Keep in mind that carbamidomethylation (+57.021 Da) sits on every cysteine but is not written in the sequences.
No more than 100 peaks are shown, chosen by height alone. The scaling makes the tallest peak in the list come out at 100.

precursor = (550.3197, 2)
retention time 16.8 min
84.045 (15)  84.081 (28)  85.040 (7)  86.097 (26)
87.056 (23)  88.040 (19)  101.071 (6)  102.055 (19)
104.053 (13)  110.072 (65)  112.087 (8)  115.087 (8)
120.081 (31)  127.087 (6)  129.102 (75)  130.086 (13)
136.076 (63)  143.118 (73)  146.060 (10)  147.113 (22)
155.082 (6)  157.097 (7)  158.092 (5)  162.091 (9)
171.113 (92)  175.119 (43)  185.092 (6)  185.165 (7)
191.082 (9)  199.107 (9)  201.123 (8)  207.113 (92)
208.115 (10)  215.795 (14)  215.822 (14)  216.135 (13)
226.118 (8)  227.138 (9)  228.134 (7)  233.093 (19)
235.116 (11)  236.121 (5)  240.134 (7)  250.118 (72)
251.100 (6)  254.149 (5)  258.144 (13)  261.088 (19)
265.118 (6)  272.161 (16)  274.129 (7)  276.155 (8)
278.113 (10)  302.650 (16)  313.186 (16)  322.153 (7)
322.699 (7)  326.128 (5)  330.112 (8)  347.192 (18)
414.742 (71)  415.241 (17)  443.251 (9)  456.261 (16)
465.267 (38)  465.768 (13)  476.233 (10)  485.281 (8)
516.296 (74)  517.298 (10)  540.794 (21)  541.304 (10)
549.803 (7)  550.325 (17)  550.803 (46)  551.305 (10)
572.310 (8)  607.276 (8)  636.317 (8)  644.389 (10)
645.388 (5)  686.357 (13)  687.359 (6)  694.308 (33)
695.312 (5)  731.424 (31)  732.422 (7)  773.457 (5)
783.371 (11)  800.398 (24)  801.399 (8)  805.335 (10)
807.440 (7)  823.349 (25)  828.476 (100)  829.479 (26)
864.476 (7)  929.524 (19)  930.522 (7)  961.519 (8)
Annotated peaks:
  84.081 immonium K-NH3
  86.097 immonium L/I
  104.053 immonium M
  112.087 immonium R-NH3
  143.118 a2
  158.092 y1-NH3
  171.113 b2
  175.119 y1
  254.149 b3-H2O
  272.161 b3
  313.186 int. PSK
  322.699 y5²⁺
  414.742 y7²⁺
  415.241 y7²⁺ M+1
  456.261 y8-H2O²⁺
  465.267 y8²⁺
  465.768 y8²⁺ M+1
  516.296 y4
  517.298 y4 M+1
  644.389 y5
  645.388 y5 M+1
  731.424 y6
  732.422 y6 M+1
  828.476 y7
  829.479 y7 M+1
  929.524 y8
  930.522 y8 M+1
Assignment: AVTPSKPIMR
Assignment confidence: high
Close rivals: none
Monoisotopic mass: 1098.6219 Da | Precursor error: +2.6 ppm | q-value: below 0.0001 | Protein's organism: Echinococcus multilocularis | Neutral mass: 1098.625 Da
Looks chimeric with: NYESMEAEK/2 at m/z 550.73, with y1 147.113, y2 276.155, b2 278.113, y3 347.192, y4 476.233, y5 607.276, y6 694.308, y7 823.349

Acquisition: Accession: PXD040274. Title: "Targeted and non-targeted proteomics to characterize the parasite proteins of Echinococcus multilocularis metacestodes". This one is from Echinococcus multilocularis. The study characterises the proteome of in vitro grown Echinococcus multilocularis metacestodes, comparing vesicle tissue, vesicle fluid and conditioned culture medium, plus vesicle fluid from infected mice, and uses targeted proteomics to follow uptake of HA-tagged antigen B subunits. Digested with trypsin. Fragment ions were generated by HCD.